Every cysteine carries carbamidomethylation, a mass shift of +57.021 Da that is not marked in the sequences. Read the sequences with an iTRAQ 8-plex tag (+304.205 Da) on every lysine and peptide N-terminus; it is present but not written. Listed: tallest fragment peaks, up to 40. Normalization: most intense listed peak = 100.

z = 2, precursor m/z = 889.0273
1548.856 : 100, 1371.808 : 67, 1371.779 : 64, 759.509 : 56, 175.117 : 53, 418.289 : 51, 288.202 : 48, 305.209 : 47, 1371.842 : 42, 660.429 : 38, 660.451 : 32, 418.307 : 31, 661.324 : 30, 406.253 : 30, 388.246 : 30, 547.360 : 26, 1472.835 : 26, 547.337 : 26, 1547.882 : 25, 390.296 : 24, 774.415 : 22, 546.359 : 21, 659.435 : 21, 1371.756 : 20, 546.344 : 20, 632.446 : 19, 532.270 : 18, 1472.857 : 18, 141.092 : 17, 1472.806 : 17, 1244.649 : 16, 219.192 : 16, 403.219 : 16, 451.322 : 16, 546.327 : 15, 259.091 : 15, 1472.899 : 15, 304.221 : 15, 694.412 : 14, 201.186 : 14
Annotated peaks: 175.117 y1, 288.202 y2, 406.253 b1, 1371.808 y12, 1472.835 b11-NH3
Putative peptide: TPFLLVGTQIDLR (90%)
Modified residues: only the fixed ones
Molecular formula: C75[13C]7H137N20[15N]O22
Matched intensity: 19%
Cleavages seen: 3 of 12
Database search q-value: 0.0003
Taxon: Felis catus
Residues the ladder does not order: P2-D11

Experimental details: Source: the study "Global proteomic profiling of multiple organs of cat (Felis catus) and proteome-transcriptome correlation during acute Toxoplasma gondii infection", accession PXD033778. The sample was sourced from Felis catus. Digestion protease: trypsin. Tandem mass spectra were obtained on TripleTOF 5600.